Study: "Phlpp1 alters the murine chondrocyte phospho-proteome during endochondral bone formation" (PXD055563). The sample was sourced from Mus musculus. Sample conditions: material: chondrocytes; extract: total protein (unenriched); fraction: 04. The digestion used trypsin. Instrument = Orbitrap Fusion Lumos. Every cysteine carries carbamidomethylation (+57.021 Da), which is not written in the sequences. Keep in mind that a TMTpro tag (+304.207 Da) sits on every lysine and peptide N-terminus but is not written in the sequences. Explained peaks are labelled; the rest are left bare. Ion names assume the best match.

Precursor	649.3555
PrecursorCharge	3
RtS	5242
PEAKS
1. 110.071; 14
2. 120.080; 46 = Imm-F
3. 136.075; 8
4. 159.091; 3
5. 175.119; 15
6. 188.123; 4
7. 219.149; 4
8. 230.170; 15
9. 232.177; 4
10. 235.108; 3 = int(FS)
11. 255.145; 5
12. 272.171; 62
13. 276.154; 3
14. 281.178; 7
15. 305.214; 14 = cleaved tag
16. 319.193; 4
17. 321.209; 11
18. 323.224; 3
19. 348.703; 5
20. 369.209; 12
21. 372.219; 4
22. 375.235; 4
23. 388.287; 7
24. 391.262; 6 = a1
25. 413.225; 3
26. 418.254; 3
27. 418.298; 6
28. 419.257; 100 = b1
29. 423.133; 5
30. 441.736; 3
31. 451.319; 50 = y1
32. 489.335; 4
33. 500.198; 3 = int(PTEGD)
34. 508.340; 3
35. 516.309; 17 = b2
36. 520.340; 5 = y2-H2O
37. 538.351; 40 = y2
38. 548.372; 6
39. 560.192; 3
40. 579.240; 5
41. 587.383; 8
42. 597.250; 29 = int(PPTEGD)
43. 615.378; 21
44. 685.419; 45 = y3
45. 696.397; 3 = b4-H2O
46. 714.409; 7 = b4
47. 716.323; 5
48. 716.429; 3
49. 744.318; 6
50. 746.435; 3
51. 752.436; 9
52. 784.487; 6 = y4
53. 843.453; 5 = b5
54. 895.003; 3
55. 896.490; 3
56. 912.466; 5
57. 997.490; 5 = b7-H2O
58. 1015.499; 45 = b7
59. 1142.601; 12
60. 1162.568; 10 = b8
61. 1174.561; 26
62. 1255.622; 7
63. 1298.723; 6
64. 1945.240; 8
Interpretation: NPPTEGDFVFSK - very strong
Modifications: only the fixed ones; Formula: C77[13C]14H138N16[15N]4O26; Measured neutral mass: 1945.045 Da; Residues the ladder does not order: P3-T4, G6-D7
Looks chimeric with: NPVHCFDLASLDPR/3 at m/z 649.00, with y1 175.12, y2 272.17, b3 615.38, b4 752.44, b5 912.47, b7 1174.56